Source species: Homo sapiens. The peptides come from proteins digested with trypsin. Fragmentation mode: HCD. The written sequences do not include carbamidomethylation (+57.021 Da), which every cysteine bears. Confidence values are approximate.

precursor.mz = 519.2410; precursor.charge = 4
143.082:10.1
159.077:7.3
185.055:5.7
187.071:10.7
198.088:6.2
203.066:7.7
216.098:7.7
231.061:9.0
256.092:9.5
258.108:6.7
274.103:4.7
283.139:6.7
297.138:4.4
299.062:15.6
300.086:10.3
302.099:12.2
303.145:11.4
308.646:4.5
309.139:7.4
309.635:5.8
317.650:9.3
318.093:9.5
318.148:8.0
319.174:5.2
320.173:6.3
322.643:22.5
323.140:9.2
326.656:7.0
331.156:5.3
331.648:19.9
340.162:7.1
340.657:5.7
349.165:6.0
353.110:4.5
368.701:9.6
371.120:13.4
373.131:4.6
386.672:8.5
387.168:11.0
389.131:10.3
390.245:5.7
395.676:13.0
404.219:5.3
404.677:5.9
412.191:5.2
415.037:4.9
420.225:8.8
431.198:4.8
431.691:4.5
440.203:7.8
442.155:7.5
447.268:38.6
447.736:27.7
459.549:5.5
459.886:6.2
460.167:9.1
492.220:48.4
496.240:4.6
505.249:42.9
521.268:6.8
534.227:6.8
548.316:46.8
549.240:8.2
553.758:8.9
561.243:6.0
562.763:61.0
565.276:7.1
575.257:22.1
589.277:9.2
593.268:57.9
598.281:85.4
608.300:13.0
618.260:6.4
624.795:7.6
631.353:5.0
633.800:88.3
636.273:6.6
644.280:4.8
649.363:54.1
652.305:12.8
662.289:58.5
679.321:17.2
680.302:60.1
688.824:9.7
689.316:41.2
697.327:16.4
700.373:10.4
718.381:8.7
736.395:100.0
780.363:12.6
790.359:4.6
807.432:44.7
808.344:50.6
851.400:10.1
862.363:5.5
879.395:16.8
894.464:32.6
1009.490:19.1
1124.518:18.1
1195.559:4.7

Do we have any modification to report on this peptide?
None.

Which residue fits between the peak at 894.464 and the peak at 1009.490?
The step is 115.026; aspartate (D) has residue mass 115.027 and matches it.

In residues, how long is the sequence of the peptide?
Residues: 20.

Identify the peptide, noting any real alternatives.
YRGDTSQAADDSASTTGSRK
Probability correct: 0.99

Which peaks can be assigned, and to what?
143.082 -> int AA | 159.077 -> int SA | 185.055 -> int DS-H2O | 187.071 -> int AD | 198.088 -> int SQ-H2O | 203.066 -> int DS | 216.098 -> int SQ | 231.061 -> int DD | 256.092 -> int GDT-H2O | 258.108 -> int AAD | 274.103 -> int GDT | 297.138 -> b5++ | 302.099 -> int ADD | 303.145 -> b2-NH3 | 318.093 -> int DDS | 320.173 -> b2 | 331.648 -> b6-H2O++ | 340.657 -> b6++ | 368.701 -> y7++ | 389.131 -> int ADDS | 390.245 -> y3 | 395.676 -> b7-H2O++ | 404.219 -> y8++ | 431.198 -> b8-H2O++ | 431.691 -> b8-NH3++ | 440.203 -> b8++ | 447.268 -> y4 | 447.736 -> y9++ | 492.220 -> b4 | 496.240 -> y10-H2O++ | 505.249 -> y10++ | 548.316 -> y5 | 553.758 -> y11-H2O++ | 562.763 -> y11++ | 565.276 -> a5 | 575.257 -> b5-H2O | 589.277 -> y12-H2O++ | 593.268 -> b5 | 598.281 -> y12++ | 624.795 -> y13-H2O++ | 631.353 -> y6-H2O | 633.800 -> y13++ | 649.363 -> y6 | 652.305 -> a6 | 662.289 -> b6-H2O | 680.302 -> b6 | 688.824 -> y14-H2O++ | 689.316 -> y14-NH3++ | 718.381 -> y7-H2O | 736.395 -> y7 | 807.432 -> y8 | 851.400 -> a8 | 862.363 -> b8-NH3 | 879.395 -> b8 | 894.464 -> y9 | 1009.490 -> y10 | 1124.518 -> y11 | 1195.559 -> y12

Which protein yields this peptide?
Zinc finger and BTB domain-containing protein 1 (ZBTB1, Q9Y2K1), residues 284 to 303.

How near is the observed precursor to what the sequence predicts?
Theory gives m/z 519.2413; the error is then -0.5 ppm.

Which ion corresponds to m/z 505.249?
What appears at m/z 505.249 is y10++, namely the last 10 residues (DSASTTGSRK), charge 2+.

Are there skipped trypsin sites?
2 in total, after R2 and R19.